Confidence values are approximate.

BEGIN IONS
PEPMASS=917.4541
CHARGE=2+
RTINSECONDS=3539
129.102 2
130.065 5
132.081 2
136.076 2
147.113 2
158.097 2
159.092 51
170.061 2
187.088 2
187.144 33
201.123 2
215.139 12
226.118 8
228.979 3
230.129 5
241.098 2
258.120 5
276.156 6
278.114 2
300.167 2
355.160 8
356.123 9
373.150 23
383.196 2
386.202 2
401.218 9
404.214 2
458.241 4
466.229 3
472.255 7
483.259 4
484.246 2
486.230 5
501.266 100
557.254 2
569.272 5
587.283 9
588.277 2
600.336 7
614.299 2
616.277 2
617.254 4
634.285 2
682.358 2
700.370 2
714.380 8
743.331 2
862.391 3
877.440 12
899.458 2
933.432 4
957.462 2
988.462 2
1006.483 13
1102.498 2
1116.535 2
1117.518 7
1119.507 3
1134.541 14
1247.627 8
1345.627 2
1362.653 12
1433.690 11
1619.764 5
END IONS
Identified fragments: y1-H2O at 129.10 | Y immonium at 136.08 | y1 at 147.11 | W immonium at 159.09 | a2 at 187.14 | b2 at 215.14 | int PQ at 226.12 | y2 at 276.16 | int YN at 278.11 | int PQE at 355.16 | int WAD at 373.15 | y3-H2O at 386.20 | b3 at 401.22 | y3 at 404.21 | b4 at 472.26 | y4-H2O at 483.26 | y4 at 501.27 | b5-H2O at 569.27 | b5 at 587.28 | y5 at 600.34 | b6-H2O at 682.36 | b6 at 700.37 | y6 at 714.38 | y7 at 877.44 | b8 at 957.46 | y8 at 1006.48 | y9-H2O at 1116.54 | y9-NH3 at 1117.52 | y9 at 1134.54 | y10 at 1247.63 | y11-NH3 at 1345.63 | y11 at 1362.65 | y12 at 1433.69 | y13 at 1619.76
Best hit: TIWADIQEYNVPQEK (99%)
Elemental formula: C83H124N20O27 | Monoisotopic mass: 1832.8945 Da | Precursor mass error: -0.5 ppm | Explained intensity: 82% | Bond coverage: 13 of 14 | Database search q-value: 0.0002 | Observed mass: 1832.894 Da | Residues whose order the peaks leave open: T1-I2

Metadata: The sample: organism: Metallosphaera javensis and Candidatus Micrarchaeota ARM-1; material: whole cells; treatment: co-culture with symbiont ARM-1. The digesting enzyme was trypsin. Instrument: Orbitrap Exploris 480 (fragmentation by HCD).